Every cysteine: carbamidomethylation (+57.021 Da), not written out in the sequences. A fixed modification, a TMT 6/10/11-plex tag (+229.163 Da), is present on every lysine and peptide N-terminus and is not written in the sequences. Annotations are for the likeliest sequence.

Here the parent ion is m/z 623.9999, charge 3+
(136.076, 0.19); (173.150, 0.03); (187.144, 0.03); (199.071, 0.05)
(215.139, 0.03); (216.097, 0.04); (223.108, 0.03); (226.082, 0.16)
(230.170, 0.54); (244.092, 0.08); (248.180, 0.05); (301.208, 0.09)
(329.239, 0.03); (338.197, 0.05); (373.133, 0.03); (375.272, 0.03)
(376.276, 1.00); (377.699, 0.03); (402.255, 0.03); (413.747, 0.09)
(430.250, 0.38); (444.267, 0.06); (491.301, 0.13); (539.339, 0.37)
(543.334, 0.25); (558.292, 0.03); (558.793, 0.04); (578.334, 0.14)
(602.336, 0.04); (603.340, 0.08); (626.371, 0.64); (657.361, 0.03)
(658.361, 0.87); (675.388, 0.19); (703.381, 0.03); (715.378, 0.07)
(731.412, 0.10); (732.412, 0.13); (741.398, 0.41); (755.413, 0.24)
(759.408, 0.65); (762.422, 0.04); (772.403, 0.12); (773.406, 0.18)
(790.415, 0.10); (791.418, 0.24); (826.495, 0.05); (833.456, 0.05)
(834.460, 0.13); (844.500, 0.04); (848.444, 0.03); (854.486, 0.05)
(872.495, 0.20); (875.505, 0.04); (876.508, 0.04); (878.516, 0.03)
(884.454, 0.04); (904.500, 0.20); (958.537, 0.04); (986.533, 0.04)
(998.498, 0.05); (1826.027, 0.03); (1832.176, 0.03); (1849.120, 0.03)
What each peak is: 376.276 = y1 +K; 539.339 = y2 +Y; 626.371 = y3 +S; 755.413 = y4 +E; 884.454 = y5 +E; 998.498 = y6 +N; 301.208 = b1 +A; 430.250 = b2 +E; 543.334 = b3 +L; 658.361 = b4 +D; 759.408 = b5 +T; 872.495 = b6 +L; 986.533 = b7 +N; 741.398 = b5-H2O; 854.486 = b6-H2O; 402.255 = a2; 731.412 = a5; 844.500 = a6; 958.537 = a7; 187.144 = TL-CO internal; 215.139 = TL internal; 216.097 = NE-CO internal; 226.082 = NE-H2O internal; 244.092 = NE internal; 373.133 = NEE internal; 136.076 = immonium Y; 230.170 = tag ion
Possible identities:
1. AELDTLNEESYK (99%)
PTMs: only the fixed ones
Monoisotopic mass: 1868.9773 Da
Explained intensity: 71%
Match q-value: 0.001
Source protein: 14-3-3 protein beta/alpha (YWHAB, P31946)
Species: Homo sapiens
Residues the ladder does not order: none

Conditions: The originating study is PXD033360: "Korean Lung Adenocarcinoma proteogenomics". This one is from Homo sapiens. Sample details: material: lung tissue; clinical group: never-smoker lung adenocarcinoma without EGFR or ALK alteration; extract: tryptic peptides, high-pH reversed-phase fraction, global proteome; fraction: 12. Protease: trypsin. Spectra from Q Exactive, fragmentation method HCD.